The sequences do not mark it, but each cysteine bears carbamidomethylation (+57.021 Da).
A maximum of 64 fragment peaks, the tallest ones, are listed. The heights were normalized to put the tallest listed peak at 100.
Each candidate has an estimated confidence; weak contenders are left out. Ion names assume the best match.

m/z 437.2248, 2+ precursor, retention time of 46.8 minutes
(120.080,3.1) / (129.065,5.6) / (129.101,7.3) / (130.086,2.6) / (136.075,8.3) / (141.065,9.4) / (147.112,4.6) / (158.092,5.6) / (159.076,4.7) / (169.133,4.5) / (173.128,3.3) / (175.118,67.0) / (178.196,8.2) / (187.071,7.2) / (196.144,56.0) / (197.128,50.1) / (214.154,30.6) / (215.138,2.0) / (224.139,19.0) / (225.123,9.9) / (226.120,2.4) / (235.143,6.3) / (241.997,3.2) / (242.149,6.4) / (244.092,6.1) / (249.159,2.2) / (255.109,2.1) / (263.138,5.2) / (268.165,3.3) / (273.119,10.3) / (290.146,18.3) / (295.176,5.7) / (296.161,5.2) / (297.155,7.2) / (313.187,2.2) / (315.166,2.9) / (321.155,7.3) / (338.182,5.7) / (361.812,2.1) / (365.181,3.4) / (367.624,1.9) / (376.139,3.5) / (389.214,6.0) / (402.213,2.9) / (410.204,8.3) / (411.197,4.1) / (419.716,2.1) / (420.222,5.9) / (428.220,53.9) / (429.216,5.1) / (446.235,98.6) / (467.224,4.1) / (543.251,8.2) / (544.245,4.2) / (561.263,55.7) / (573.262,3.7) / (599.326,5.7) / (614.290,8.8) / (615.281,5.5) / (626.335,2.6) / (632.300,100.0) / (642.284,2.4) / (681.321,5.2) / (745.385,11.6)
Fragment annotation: 175.118 -> y1, 561.263 -> y4, 632.300 -> y5, 745.385 -> y6, 242.149 -> b2, 313.187 -> b3, 158.092 -> y1-17, 543.251 -> y4-18, 614.290 -> y5-18, 224.139 -> b2-18, 225.123 -> b2-17, 295.176 -> b3-18, 296.161 -> b3-17, 681.321 -> b6-18, 214.154 -> a2, 428.220 -> parent-18^2
Best match: QLAQEER (unlikely); or QLAEQER (unlikely)

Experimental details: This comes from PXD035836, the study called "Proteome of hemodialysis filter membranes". The sample analysed here came from Homo sapiens. Proteins adsorbed to used hemodialysis filter membranes from end-stage renal disease patients were eluted with a chaotropic buffer and characterised by shotgun proteomics to define a core membrane-bound proteome. The design covers inter-patient variability (one dialyzer per patient, helixone versus standard polysulfone membranes) and intra-patient stability (four dialyzers of one patient over 10 days). Recorded for this sample: material: hemodialysis membrane eluate; clinical group: end stage renal disease; treatment: hemodialysis; extract: chaotropic buffer elution; method: Orbitrap Fusion Lumos. Protein cleavage by trypsin. Fragmentation = HCD.